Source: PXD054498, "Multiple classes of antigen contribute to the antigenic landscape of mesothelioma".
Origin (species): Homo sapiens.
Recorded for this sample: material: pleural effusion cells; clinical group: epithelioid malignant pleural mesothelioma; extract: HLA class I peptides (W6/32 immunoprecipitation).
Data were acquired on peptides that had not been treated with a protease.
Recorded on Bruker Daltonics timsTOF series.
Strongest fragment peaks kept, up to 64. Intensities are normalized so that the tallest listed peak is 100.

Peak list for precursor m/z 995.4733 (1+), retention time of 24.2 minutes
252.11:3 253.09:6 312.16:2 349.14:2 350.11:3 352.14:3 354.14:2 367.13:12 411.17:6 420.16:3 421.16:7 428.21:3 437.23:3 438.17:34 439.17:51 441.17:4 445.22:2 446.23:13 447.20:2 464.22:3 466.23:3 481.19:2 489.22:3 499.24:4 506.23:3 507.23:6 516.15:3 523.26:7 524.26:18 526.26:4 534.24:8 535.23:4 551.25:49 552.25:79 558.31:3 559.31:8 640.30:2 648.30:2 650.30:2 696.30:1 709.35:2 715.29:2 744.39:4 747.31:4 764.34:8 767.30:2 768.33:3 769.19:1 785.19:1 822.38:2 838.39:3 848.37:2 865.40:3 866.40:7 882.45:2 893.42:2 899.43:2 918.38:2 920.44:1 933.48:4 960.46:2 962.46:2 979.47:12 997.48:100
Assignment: DHNALPDTL, 0.99
Calculated mass: 994.4720 Da; Error: -6.0 ppm; Explained intensity: 22%; Bond coverage: 5 of 8; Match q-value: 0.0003; Species: Homo sapiens
Peak assignments: [(551.25, "b5"), (438.17, "b4"), (367.13, "b3"), (523.26, "a5"), (253.09, "b2"), (558.31, "y5"), (420.16, "b4-H2O"), (445.22, "y4"), (648.30, "b6")]